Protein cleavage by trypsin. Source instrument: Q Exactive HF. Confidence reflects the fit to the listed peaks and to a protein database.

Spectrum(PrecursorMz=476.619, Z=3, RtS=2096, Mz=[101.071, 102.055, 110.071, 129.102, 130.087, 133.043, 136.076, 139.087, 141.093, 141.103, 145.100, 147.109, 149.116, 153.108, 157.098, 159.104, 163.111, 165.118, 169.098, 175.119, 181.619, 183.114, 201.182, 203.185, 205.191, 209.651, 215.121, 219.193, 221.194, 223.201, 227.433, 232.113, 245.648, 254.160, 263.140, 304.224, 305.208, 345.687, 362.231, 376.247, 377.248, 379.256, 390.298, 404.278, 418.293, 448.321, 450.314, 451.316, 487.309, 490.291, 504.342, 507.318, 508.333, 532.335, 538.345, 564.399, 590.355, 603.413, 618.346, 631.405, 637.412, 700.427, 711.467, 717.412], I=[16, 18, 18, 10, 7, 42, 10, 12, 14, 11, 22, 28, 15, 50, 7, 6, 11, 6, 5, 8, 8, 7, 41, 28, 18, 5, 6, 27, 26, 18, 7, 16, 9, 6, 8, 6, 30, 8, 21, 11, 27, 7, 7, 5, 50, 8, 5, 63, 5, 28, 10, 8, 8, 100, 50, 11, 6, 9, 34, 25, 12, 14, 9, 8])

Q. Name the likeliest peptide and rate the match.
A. (itraq8)-LNVC(cam)VSK(itraq8)
Certainty: 98%

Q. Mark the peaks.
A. 532.335 b2+, 451.316 y1+, 418.293 b1+, 538.345 y2+, 133.043 imm. C(cam), 305.208 whole tag, 631.405 b3+, 637.412 y3+, 504.342 a2+, 603.413 a3+, 390.298 a1+

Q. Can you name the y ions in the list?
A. y1, y2 and y3.

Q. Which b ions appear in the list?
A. b1, b2 and b3.